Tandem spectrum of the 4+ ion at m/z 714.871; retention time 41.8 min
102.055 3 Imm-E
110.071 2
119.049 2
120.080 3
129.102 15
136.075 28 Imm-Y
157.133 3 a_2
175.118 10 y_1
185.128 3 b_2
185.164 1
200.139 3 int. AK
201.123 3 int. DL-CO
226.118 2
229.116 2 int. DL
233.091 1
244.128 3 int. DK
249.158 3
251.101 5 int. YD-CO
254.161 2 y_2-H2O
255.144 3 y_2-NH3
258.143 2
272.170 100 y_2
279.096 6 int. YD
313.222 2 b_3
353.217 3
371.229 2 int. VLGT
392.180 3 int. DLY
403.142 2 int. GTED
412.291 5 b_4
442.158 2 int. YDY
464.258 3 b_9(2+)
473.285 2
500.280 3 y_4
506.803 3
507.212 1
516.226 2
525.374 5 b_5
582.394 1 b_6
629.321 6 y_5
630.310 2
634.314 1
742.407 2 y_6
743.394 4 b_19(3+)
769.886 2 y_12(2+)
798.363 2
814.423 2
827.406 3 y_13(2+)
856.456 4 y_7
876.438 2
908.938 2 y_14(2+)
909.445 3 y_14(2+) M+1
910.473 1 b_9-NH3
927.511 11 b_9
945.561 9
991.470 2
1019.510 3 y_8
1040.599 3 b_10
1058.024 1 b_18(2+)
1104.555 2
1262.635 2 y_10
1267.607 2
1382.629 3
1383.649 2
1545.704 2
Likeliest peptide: IAKVLGTEDLYDYIDKYNIELDPR (99%)
Formula: C130H202N30O42
Calculated monoisotopic mass: 2855.4593 Da
Explained intensity: 77%
Cleavages seen: 17 of 23
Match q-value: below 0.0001
Taxon: Homo sapiens
Precursor neutral mass: 2855.455 Da
Order not shown by the fragments: I1-A2, T7-D9, Y13-I14, D15-K16, L21-D22

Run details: The biological source of the sample is Homo sapiens. The sample was digested using trypsin. Which instrument and fragmentation? Orbitrap Exploris 240 and HCD.